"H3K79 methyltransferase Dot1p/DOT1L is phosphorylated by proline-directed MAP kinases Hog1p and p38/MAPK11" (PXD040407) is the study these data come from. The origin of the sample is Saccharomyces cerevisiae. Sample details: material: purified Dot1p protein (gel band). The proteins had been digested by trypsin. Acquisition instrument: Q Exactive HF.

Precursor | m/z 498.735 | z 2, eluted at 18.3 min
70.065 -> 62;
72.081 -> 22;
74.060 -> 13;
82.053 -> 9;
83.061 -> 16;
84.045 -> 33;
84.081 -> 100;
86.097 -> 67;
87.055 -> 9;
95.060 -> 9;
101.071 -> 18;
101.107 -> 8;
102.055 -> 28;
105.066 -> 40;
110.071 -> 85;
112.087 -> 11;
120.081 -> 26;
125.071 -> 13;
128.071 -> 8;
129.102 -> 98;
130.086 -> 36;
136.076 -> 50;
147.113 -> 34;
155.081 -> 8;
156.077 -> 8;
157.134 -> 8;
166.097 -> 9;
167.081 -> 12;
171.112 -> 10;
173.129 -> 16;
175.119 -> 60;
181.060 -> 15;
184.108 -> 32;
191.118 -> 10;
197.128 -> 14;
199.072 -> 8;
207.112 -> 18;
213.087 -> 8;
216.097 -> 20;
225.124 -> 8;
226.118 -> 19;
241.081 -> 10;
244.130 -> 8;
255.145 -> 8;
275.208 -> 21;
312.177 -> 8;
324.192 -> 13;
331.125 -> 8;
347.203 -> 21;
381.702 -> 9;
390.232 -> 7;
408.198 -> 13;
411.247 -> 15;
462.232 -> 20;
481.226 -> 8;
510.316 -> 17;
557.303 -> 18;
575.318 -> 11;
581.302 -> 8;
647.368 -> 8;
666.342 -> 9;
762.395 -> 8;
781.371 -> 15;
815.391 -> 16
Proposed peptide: SQDFEDKK
Match probability: 0.90
Other contenders: -
Matched intensity: 34%; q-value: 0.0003; Protein: Ubiquitin carboxyl-terminal hydrolase 14 (UBP14, P38237); Location: 154-161; Taxon: Saccharomyces cerevisiae
Fragment assignments: 84.05 (imm E-H2O) | 84.08 (imm K-NH3) | 101.07 (imm Q) | 101.11 (imm K) | 102.06 (imm E) | 120.08 (imm F) | 129.10 (y1-H2O) | 130.09 (y1-NH3) | 147.11 (y1) | 199.07 (b2-NH3) | 216.10 (b2) | 275.21 (y2) | 331.13 (b3) | 390.23 (y3) | 666.34 (y5) | 781.37 (y6)
Likely co-fragmented peptide: YADHVVHR, 2+, precursor 498.75. Ions: 175.12 (y1) | 312.18 (y2) | 411.25 (y3) | 510.32 (y4) | 647.37 (y5) | 762.40 (y6)